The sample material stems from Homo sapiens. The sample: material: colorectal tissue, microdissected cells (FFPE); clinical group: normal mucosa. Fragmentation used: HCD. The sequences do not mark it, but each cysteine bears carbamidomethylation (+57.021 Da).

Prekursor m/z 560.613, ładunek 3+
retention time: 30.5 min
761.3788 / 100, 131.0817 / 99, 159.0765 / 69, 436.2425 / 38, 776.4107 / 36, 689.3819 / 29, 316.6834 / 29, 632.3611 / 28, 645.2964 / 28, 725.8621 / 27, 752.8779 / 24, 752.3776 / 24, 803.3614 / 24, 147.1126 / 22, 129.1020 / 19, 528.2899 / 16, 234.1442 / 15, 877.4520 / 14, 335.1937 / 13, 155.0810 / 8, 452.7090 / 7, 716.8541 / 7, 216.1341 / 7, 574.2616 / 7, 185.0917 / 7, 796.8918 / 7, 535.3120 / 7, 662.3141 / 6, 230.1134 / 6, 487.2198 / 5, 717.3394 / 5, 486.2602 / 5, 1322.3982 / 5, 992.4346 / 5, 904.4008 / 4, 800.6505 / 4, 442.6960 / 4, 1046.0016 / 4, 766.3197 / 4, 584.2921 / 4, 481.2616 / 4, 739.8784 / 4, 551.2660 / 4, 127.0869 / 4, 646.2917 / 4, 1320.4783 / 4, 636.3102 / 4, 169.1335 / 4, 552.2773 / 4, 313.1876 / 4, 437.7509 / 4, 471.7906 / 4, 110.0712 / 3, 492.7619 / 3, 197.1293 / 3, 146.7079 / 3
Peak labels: GP-28 internal at 127.0869, y(1)-18 at 129.1020, a(2) at 131.0817, y(1) at 147.1126, GP internal at 155.0810, b(2) at 159.0765, PV-28 internal at 169.1335, PV internal at 197.1293, y(2)-18 at 216.1341, b(3) at 230.1134, y(2) at 234.1442, y(6)^2+ at 316.6834, y(3) at 335.1937, y(4) at 436.2425, b(9)^2+ at 452.7090, b(10)-18^2+ at 487.2198, y(5) at 535.3120, y(6) at 632.3611, y(7) at 689.3819, y(14)-18^2+ at 716.8541, y(14)-17^2+ at 717.3394, y(14)^2+ at 725.8621, y(15)-18^2+ at 752.3776, y(15)-18^2+ 13C at 752.8779, y(15)^2+ at 761.3788, y(8) at 776.4107, y(16)^2+ at 796.8918, b(8) at 803.3614, y(9) at 877.4520, b(9) at 904.4008
Peptide candidates:
* SAASRQSDTSGPVTTSK - 99%
PTMs: none | Elemental formula: C66H114N22O29 | Calculated mass: 1678.8122 Da | Cleavages seen: 12 of 16 | Source protein: Huntingtin (HTT, P42858) | Species: Homo sapiens | Residues the ladder does not order: S4-D8